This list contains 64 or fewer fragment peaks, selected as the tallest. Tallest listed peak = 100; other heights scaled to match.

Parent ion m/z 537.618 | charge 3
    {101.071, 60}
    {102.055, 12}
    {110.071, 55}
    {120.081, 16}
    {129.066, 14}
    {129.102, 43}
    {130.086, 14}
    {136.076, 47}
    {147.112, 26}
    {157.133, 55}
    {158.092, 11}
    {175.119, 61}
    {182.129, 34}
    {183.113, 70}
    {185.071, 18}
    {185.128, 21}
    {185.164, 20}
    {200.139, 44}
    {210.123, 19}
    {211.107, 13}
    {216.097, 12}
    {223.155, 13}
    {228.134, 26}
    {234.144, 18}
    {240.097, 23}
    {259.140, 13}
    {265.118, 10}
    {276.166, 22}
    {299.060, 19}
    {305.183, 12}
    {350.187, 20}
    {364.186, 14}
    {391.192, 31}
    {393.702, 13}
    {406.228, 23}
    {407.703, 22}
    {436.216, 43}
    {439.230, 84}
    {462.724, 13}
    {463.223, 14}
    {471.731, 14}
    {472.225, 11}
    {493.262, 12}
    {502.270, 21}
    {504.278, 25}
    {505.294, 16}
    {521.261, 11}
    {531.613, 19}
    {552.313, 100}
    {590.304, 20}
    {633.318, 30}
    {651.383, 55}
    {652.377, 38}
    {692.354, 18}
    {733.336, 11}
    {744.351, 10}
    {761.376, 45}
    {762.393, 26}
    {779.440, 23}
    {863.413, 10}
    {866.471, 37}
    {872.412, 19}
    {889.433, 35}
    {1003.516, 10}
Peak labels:
175.12: y(1) +R
276.17: y(2) +T
439.23: y(3) +Y
552.31: y(4) +I
651.38: y(5) +V
779.44: y(6) +Q
866.47: y(7) +S
502.27: y(8)²⁺ +H
692.35: y(11)²⁺ +VQH[Oxidation]
228.13: b(2) +QV
158.09: y(1)-NH3
259.14: y(2)-NH3
493.26: y(8)-H2O²⁺
210.12: b(2)-H2O
211.11: b(2)-NH3
590.30: b(5)-H2O
364.19: b(6)-H2O²⁺
407.70: b(7)-H2O²⁺
471.73: b(8)-H2O²⁺
472.23: b(8)-NH3²⁺
521.26: b(9)-H2O²⁺
101.07: a(1)
200.14: a(2)
531.61: precursor-H2O³⁺
216.10: internal SQ
265.12: internal YT
504.28: internal QVIY
110.07: imm. H
136.08: imm. Y
Likeliest peptide: QVVQH[Oxidation]HSQVIYTR
Certainty: medium, 70%
Alternatives: other - very low, 30%

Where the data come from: The sample was taken from Drosophila melanogaster. Proteolytic enzyme: trypsin. The peptide ions were fragmented by HCD; the mass spectrometer was Q Exactive.